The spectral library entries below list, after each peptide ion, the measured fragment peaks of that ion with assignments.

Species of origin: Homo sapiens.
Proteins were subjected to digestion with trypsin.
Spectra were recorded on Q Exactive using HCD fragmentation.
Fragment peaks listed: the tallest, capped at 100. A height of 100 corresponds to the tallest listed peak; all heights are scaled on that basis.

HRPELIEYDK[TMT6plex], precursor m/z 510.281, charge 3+
  100.331 | 1
  100.517 | 1
  102.055 | 7 = E immonium
  106.831 | 2
  110.071 | 13 = H immonium
  110.293 | 1
  111.608 | 1
  112.087 | 2 = R-NH3 immonium
  120.132 | 1
  121.603 | 1
  122.295 | 1
  133.043 | 1
  136.076 | 28 = Y immonium
  136.984 | 2
  137.124 | 2
  140.082 | 3
  144.444 | 2
  148.747 | 2
  155.082 | 2
  162.376 | 2
  163.213 | 2
  165.524 | 2
  169.180 | 2
  173.316 | 2
  175.119 | 11
  175.825 | 2
  178.188 | 100
  178.193 | 1
  178.195 | 2
  183.779 | 2
  188.287 | 2
  227.103 | 3 = int(PE)
  229.366 | 2
  230.170 | 30 = intact tag
  235.119 | 2
  246.638 | 6
  247.108 | 8
  248.181 | 18
  260.635 | 25 = b4^2
  262.524 | 2
  265.119 | 2
  277.141 | 17 = b2-NH3
  290.146 | 8
  294.168 | 21 = b2
  303.180 | 23
  313.534 | 2
  317.177 | 22 = b5^2
  330.271 | 2
  340.187 | 3 = int(PEL)
  359.722 | 9
  369.722 | 2
  373.718 | 5 = b6^2
  376.276 | 55 = y1
  405.175 | 2
  415.279 | 2
  452.898 | 4
  473.330 | 3
  476.211 | 3
  491.303 | 41 = y2
  492.268 | 7 = a4
  518.912 | 8
  519.247 | 14
  520.263 | 50 = b4
  554.314 | 4
  605.353 | 26 = a5
  609.313 | 3
  616.842 | 4
  623.811 | 3
  633.348 | 54 = b5
  654.367 | 30 = y3
  718.438 | 13 = a6
  746.433 | 13 = b6
  765.400 | 11 = y4-H2O
  777.863 | 2
  779.365 | 3
  783.411 | 24 = y4
  847.481 | 10 = a7
  875.476 | 14 = b7
  1006.698 | 3
  1059.860 | 3
  1149.072 | 2
Posterior probability: 0.99

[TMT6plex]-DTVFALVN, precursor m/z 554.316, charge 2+
  115.086 | 1
  120.081 | 11 = F immonium
  133.061 | 23 = y1
  173.149 | 2
  176.159 | 1
  178.187 | 2
  185.165 | 3 = int(LV-CO)
  198.124 | 2
  213.160 | 2 = int(LV)
  215.103 | 4 = y2-NH3
  226.119 | 2
  230.170 | 17 = intact tag
  232.129 | 8 = y2
  301.244 | 18
  329.239 | 54
  345.198 | 5 = b1
  346.695 | 1
  382.302 | 3
  418.251 | 3 = a2
  426.292 | 13
  443.319 | 6
  446.246 | 14 = b2
  501.288 | 3
  517.319 | 8 = a3
  526.356 | 30
  527.304 | 2 = b3-H2O
  545.315 | 42 = b3
  664.389 | 8 = a4
  692.383 | 75 = b4
  735.426 | 11 = a5
  763.421 | 100 = b5
  848.510 | 6 = a6
  876.505 | 17 = b6
Posterior probability: 0.99

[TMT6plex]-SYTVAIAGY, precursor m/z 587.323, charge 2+
  101.071 | 2
  104.053 | 3
  110.071 | 16
  120.081 | 7
  136.076 | 44 = Y immonium
  143.118 | 6
  155.093 | 3
  157.097 | 4
  157.133 | 7
  165.055 | 18
  169.134 | 3
  171.113 | 6
  171.149 | 3
  175.119 | 7
  178.185 | 10
  178.192 | 13
  182.081 | 48 = y1
  183.113 | 4
  185.071 | 3
  185.128 | 5
  186.087 | 8
  193.097 | 15
  197.128 | 3
  209.103 | 5
  212.103 | 3
  228.134 | 12
  230.170 | 21 = intact tag
  239.103 | 28 = y2
  248.181 | 3
  257.124 | 5
  266.161 | 3
  289.208 | 3 = a1
  299.172 | 4
  301.207 | 3
  309.167 | 3
  317.202 | 7 = b1
  325.187 | 3
  331.690 | 4
  339.166 | 3
  343.255 | 3
  346.266 | 4
  363.178 | 2
  368.193 | 4
  376.277 | 6
  380.204 | 4
  402.231 | 4
  410.251 | 3
  410.743 | 5
  444.303 | 3
  451.280 | 4
  479.274 | 3
  480.266 | 10 = b2
  493.288 | 3
  507.267 | 3
  524.295 | 3
  537.288 | 4
  546.384 | 4
  553.319 | 3 = a3
  563.303 | 9 = b3-H2O
  564.360 | 2
  566.412 | 4
  578.303 | 3
  579.327 | 3
  581.315 | 35 = b3
  595.332 | 9
  619.308 | 3
  621.308 | 3
  636.358 | 4
  652.388 | 9 = a4
  654.441 | 5
  662.374 | 5 = b4-H2O
  663.377 | 6
  674.356 | 2
  678.370 | 5
  680.384 | 50 = b4
  681.386 | 62
  689.373 | 3
  706.400 | 10
  723.426 | 8 = a5
  732.381 | 8
  738.366 | 3
  745.396 | 2
  749.407 | 9
  751.421 | 64 = b5
  752.424 | 100
  777.436 | 5
  789.508 | 3
  790.415 | 2
  791.416 | 5
  805.469 | 6
  817.503 | 4
  820.481 | 3
  822.460 | 5
  831.451 | 4
  837.511 | 3
  848.476 | 6
  864.506 | 5 = b6
  865.507 | 12
  888.467 | 3
  936.543 | 3
Posterior probability: 0.99

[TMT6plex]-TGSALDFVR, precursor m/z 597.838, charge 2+
  110.071 | 4
  112.087 | 3 = R-NH3 immonium
  116.071 | 4
  120.081 | 28 = F immonium
  136.076 | 11
  142.098 | 4
  143.118 | 2
  146.060 | 2
  158.093 | 12 = y1-NH3
  171.077 | 2
  173.150 | 4
  174.055 | 5
  175.119 | 69 = y1
  176.160 | 3
  178.187 | 37
  178.194 | 4
  186.153 | 3
  188.160 | 4
  198.088 | 3
  219.149 | 7 = int(FV-CO)
  229.119 | 4 = int(LD)
  230.170 | 38 = intact tag
  235.108 | 3 = int(DF-CO)
  247.145 | 5 = int(FV)
  248.181 | 6
  257.161 | 11 = y2-NH3
  263.103 | 3 = int(DF)
  274.188 | 5 = y2
  287.191 | 3
  299.135 | 3
  303.223 | 7 = a1
  308.187 | 3
  329.239 | 2
  330.201 | 3
  331.219 | 9 = b1
  345.225 | 22
  358.229 | 9
  376.276 | 9
  386.219 | 3
  388.241 | 4 = b2
  390.201 | 3
  401.272 | 5
  404.229 | 6
  421.256 | 72 = y3
  429.266 | 18
  447.278 | 3 = a3
  460.252 | 9
  473.329 | 4
  475.273 | 8 = b3
  487.308 | 3
  497.329 | 2
  500.341 | 5
  503.285 | 5
  505.321 | 2
  518.314 | 5 = a4
  519.256 | 3 = y4-NH3
  528.335 | 13
  536.284 | 5 = y4
  546.310 | 28 = b4
  570.381 | 3
  573.336 | 6
  575.826 | 7
  576.365 | 4
  588.833 | 5 = precursor-H2O^2
  589.357 | 2
  604.299 | 3
  615.367 | 13
  631.398 | 3 = a5
  645.369 | 3
  649.369 | 3 = y5
  659.394 | 15 = b5
  668.394 | 3
  676.421 | 4
  686.404 | 4
  702.436 | 3
  720.405 | 5 = y6
  730.389 | 2
  756.409 | 3 = b6-H2O
  773.430 | 3
  774.421 | 100 = b6
  791.405 | 7
  807.435 | 4 = y7
  815.474 | 2
  830.459 | 3
  847.483 | 3
  864.458 | 15 = y8
  893.495 | 7 = a7
  921.490 | 25 = b7
  947.492 | 3
  965.505 | 15
  992.562 | 2 = a8
  1002.500 | 4
  1018.535 | 3
  1019.518 | 4
  1020.556 | 2 = b8
  1022.528 | 5
  1036.542 | 33
  1038.561 | 3
  1039.552 | 34
  1089.537 | 2
Posterior probability: 0.99

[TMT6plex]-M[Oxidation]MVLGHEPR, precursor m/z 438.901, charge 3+
  100.597 | 1
  102.203 | 1
  104.053 | 6 = M immonium
  107.121 | 2
  110.069 | 2
  110.071 | 34 = H immonium
  110.074 | 4
  111.580 | 2
  112.087 | 4 = R-NH3 immonium
  112.818 | 2
  115.087 | 4
  116.071 | 3
  118.243 | 2
  119.588 | 2
  136.076 | 2
  137.281 | 2
  140.082 | 3
  141.431 | 2
  143.110 | 13
  145.114 | 2
  158.092 | 6 = y1-NH3
  167.093 | 8 = int(GH-CO)
  171.077 | 2
  172.735 | 2
  175.110 | 4
  175.119 | 28 = y1
  178.061 | 5
  178.189 | 32
  181.097 | 3
  189.107 | 13
  195.088 | 18 = int(GH)
  212.139 | 4
  216.628 | 8
  221.104 | 3
  230.170 | 13 = intact tag
  239.114 | 4 = int(HE-CO)
  248.182 | 6
  249.099 | 4 = int(HE-H2O)
  254.162 | 8 = y2-H2O
  255.146 | 16 = y2-NH3
  267.109 | 9 = int(HE)
  269.641 | 23 = y4^2
  272.172 | 100 = y2
  272.184 | 3
  280.634 | 3
  285.213 | 8
  290.164 | 5
  298.152 | 10 = y5^2
  306.119 | 3 = int(GHE-H2O)
  308.172 | 7 = int(LGH)
  313.208 | 14
  324.131 | 19 = int(GHE)
  325.157 | 3
  356.215 | 3
  356.250 | 7
  362.948 | 3
  366.178 | 3
  377.207 | 66 = b1
  383.205 | 8 = y3-H2O
  401.216 | 16 = y3
  409.222 | 3
  415.287 | 3
  416.254 | 10
  417.569 | 3 = precursor-CH4SO^3
  420.250 | 3
  425.310 | 3
  437.216 | 5 = int(LGHE)
  444.249 | 46 = b2-CH4SO
  480.253 | 11 = a2
  493.391 | 2
  508.248 | 39 = b2
  515.323 | 19
  522.826 | 3
  523.295 | 4
  538.275 | 14 = y4
  543.318 | 31 = b3-CH4SO
  578.269 | 4 = y5-NH3
  579.321 | 4 = a3
  595.297 | 52 = y5
  604.307 | 3
  607.317 | 12 = b3
  656.404 | 9 = b4-CH4SO
  708.096 | 3
  708.381 | 22 = y6
  713.425 | 13 = b5-CH4SO
  720.400 | 4 = b4
  747.533 | 3
  769.741 | 3
  807.452 | 3 = y7
  1155.902 | 3
Posterior probability: 0.98